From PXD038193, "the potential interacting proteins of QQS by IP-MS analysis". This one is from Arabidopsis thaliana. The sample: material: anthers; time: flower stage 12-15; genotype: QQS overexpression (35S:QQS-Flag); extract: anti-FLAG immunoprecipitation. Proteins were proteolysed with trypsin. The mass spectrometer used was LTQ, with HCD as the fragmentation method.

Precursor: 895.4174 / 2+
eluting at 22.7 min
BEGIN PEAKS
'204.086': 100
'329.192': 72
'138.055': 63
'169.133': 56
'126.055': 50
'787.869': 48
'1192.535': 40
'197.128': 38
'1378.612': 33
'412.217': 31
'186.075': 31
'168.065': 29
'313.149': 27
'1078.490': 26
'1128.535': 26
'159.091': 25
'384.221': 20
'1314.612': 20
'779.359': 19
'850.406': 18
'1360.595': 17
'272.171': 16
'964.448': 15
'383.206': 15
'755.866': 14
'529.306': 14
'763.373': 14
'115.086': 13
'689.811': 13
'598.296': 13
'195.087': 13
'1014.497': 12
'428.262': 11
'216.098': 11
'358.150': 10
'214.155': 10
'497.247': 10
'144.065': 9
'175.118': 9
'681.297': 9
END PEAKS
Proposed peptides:
* SGAPVWNNNSSM[+15.9949]TVGPR (0.99)
Mods: oxidation on M12
Molecular formula: C74H116N24O26S
Precursor error: -0.6 ppm
Share of listed intensity explained: 68%
Precursor neutral mass: 1788.820 Da
Termini: one end was not made by the enzyme
Order taken from the database: S1-A3, S11-M12
Explained peaks:
BEGIN PEAKS
'204.086': 100 (unassigned)
'329.192': 72 (y3)
'138.055': 63 (unassigned)
'169.133': 56 (internal PV-CO)
'126.055': 50 (unassigned)
'787.869': 48 (y14++)
'1192.535': 40 (y11)
'197.128': 38 (internal PV)
'1378.612': 33 (y12)
'412.217': 31 (b5)
'186.075': 31 (unassigned)
'168.065': 29 (unassigned)
'313.149': 27 (b4)
'1078.490': 26 (y10)
'1128.535': 26 (y11-CH4SO)
'159.091': 25 (immonium W)
'384.221': 20 (a5)
'1314.612': 20 (y12-CH4SO)
'779.359': 19 (y14-NH3++)
'850.406': 18 (y8)
'1360.595': 17 (y12-H2O)
'272.171': 16 (y2)
'964.448': 15 (y9)
'383.206': 15 (internal PVW)
'755.866': 14 (y14-CH4SO++)
'529.306': 14 (y5)
'763.373': 14 (y7)
'115.086': 13 (unassigned)
'689.811': 13 (y12++)
'598.296': 13 (b6)
'195.087': 13 (unassigned)
'1014.497': 12 (y10-CH4SO)
'428.262': 11 (y4)
'216.098': 11 (b3)
'358.150': 10 (unassigned)
'214.155': 10 (unassigned)
'497.247': 10 (internal PVWN)
'144.065': 9 (unassigned)
'175.118': 9 (y1)
'681.297': 9 (y12-NH3++)
END PEAKS